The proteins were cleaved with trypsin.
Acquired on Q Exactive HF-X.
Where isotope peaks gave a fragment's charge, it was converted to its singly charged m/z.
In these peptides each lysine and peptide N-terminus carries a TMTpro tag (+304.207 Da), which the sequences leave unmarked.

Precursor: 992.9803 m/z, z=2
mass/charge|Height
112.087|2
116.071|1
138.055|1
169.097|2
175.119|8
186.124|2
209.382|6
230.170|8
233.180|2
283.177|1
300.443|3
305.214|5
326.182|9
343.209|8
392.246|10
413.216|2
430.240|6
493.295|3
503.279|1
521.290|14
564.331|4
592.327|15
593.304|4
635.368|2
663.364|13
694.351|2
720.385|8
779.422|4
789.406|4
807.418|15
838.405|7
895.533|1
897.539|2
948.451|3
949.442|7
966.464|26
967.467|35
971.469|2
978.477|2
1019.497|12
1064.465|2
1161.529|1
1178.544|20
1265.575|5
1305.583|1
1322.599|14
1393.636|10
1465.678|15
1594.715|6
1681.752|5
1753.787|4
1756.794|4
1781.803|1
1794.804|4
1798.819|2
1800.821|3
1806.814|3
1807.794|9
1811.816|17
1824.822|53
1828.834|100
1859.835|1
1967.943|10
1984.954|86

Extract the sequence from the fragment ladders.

The precursor, m/z 992.9803 with charge state 2+, has neutral mass 1983.946 Da.

Series: y; read from: C-terminus; start: water plus a proton (19.018):
y1 175.119: +156.101 = R
y3 343.209: +168.090 = possibly A + P
y4 430.240: +87.031 = S
y5 593.304: +163.064 = Y
y6 694.351: +101.047 = T
y8 838.405: +144.054 = possibly G + S
y9 966.464: +128.059 = Q
y11 1178.544: +212.080 = possibly D + P
y12 1265.575: +87.031 = S
y13 1322.599: +57.024 = G
y14 1393.636: +71.037 = A
End of the y ladder to MH+: 591.32 = possibly T + W, after taking off the terminal +304.21

Stepping through the b ions from the N-terminus, beginning from a proton (1.007):
b1 392.246: +391.239 = S with the terminal +304.21
b2 521.290: +129.044 = E
b3 592.327: +71.037 = A
b4 663.364: +71.037 = A
b5 720.385: +57.021 = G
b6 807.418: +87.033 = S
b8 1019.497: +212.079 = possibly D + P

Putting the steps together: SEAAGS[212.079 Da]Q[144.054 Da]TYS[168.090 Da]R. This is not a full sequence.

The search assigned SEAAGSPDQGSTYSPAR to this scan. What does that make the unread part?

PD weighs 212.080, for the gap of 212.079.
GS weighs 144.053, for the gap of 144.054.
PA weighs 168.090, for the gap of 168.090.
The peptide's calculated mass is 1983.946 Da.

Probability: 99%
Assigned peaks:
mz,ion
112.087,Imm-R-NH3
175.119,y1
305.214,intact tag
326.182,y3-NH3
343.209,y3
392.246,b1
413.216,y4-NH3
430.240,y4
493.295,a2
503.279,b2-H2O
521.290,b2
564.331,a3
592.327,b3
593.304,y5
635.368,a4
663.364,b4
694.351,y6
720.385,b5
779.422,a6
789.406,b6-H2O
807.418,b6
838.405,y8
948.451,y9-H2O
949.442,y9-NH3
966.464,y9
1019.497,b8
1064.465,y10-NH3
1178.544,y11
1265.575,y12
1305.583,y13-NH3
1322.599,y13
1393.636,y14
1984.954,prec